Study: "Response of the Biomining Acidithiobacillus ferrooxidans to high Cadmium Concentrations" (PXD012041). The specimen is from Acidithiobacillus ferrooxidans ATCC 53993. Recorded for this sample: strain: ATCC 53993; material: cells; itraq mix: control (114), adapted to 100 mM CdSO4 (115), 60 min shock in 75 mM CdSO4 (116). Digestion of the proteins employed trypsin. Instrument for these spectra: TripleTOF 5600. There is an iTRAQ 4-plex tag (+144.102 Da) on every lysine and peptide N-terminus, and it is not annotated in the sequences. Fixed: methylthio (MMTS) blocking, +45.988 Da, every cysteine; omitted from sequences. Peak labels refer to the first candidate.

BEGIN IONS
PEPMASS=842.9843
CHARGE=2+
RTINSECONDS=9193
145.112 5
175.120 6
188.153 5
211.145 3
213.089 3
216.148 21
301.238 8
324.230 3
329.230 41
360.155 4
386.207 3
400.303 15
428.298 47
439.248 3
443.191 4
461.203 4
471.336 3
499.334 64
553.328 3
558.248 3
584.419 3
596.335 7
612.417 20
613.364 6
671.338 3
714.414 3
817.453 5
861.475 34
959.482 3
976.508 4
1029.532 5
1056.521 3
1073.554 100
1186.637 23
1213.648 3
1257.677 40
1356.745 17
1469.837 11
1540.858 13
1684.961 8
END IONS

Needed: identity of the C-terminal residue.
Arginine, R.

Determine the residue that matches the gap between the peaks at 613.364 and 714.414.
The spacing of 101.050 matches threonine (T), whose residue mass is 101.048.

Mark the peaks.
m/z 175.120: y1
m/z 613.364: y5
m/z 714.414: y6
m/z 861.475: y7
m/z 976.508: y8
m/z 1073.554: y9
m/z 1186.637: y10
m/z 1257.677: y11
m/z 1356.745: y12
m/z 1469.837: y13
m/z 216.148: b1
m/z 329.230: b2
m/z 428.298: b3
m/z 499.334: b4
m/z 612.417: b5
m/z 386.207: y3-NH3
m/z 596.335: y5-NH3
m/z 959.482: y8-NH3
m/z 1056.521: y9-NH3
m/z 188.153: a1
m/z 301.238: a2
m/z 400.303: a3
m/z 471.336: a4
m/z 584.419: a5
m/z 1684.961: prec
m/z 211.145: LP internal
m/z 360.155: PDF internal
m/z 461.203: PDFT internal
m/z 671.338: PDFTPI internal

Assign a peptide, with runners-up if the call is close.
  ALVALPDFTPIIDR (confidence 0.99)

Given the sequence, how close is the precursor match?
theoretical_mz=842.9913; error=-8.4 ppm.

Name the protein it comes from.
Probable periplasmic serine endoprotease DegP-like (DN052_10560, A0A2W1KEG6), residues 56 to 69 (other genes whose proteins hold it: 1).